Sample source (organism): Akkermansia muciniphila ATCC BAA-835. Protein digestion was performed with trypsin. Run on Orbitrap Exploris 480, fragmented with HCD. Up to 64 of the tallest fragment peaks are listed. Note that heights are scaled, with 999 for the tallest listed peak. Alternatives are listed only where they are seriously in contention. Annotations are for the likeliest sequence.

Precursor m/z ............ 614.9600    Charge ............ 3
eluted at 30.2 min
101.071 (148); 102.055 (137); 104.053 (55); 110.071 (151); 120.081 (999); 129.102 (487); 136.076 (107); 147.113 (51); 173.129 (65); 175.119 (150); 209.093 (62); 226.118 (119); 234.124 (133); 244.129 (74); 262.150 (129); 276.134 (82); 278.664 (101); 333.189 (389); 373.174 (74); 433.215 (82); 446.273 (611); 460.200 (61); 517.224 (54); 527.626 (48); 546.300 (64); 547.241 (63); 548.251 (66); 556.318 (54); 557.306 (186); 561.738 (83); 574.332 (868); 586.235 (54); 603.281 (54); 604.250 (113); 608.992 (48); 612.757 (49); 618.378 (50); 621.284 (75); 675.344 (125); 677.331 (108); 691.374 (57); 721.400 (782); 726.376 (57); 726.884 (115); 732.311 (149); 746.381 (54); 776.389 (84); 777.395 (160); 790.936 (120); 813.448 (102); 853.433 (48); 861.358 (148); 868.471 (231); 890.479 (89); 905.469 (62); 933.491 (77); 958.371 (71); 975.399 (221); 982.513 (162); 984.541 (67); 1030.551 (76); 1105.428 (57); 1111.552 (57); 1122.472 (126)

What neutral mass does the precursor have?
The value is 1841.858 Da, the product of (m/z − 1.00728) and 3.

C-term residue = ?
Arginine, written R.

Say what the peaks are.
175.119 y1, 262.150 y2, 333.189 y3, 446.273 y4, 574.332 y5, 721.400 y6, 868.471 y7, 982.513 y8, 1111.552 y9, 244.129 b2, 373.174 b3, 460.200 b4, 517.224 b5, 604.250 b6, 732.311 b7, 861.358 b8, 975.399 b9, 1122.472 b10, 561.738 b10^2, 556.318 y5-H2O, 557.306 y5-NH3, 278.664 y5-H2O^2, 226.118 b2-H2O, 958.371 b9-NH3, 1105.428 b10-NH3, 276.134 int. FQ, 101.071 immonium Q, 102.055 immonium E, 120.081 immonium F

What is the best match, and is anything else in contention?
DKESGSQENFFQLASR 0.98
Probably co-isolated: KGTQAVLDLATAEIGNSR [z=3] - 433.215 y4, 546.300 y5, 675.344 y6, 746.381 y7, 813.448 b8